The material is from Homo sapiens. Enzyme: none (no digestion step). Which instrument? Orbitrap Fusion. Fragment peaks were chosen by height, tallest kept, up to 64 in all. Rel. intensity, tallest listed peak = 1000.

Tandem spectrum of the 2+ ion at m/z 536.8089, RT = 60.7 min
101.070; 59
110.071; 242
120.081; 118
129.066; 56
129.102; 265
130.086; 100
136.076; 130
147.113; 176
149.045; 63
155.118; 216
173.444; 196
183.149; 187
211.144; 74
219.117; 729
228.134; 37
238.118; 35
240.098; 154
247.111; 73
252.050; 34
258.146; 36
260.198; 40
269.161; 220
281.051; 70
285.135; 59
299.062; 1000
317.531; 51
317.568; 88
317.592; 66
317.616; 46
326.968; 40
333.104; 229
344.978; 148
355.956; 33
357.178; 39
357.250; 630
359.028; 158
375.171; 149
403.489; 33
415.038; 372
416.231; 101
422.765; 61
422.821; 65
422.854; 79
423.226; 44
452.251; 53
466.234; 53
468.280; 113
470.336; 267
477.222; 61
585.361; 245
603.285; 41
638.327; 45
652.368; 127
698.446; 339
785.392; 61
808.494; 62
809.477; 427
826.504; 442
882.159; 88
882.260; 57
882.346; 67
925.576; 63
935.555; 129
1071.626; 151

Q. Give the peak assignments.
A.
y1 147.11
y2 260.20
y3 357.25
y4 470.34
y5 585.36
y6 698.45
y7 826.50
y8 925.58
b2 247.11
b3 375.17
b5 603.29
y1-H2O 129.10
y1-NH3 130.09
y7-H2O 808.49
y7-NH3 809.48
b6-CH4SO 652.37
a2 219.12
int QID 357.18
imm(Q) 101.07

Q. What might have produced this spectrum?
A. {"M(ox)VQIDLPIK": "confident, 99%"}

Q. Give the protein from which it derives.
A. A disintegrin and metalloproteinase with thrombospondin motifs 3 (ADAMTS3, O15072), residues 29 to 37.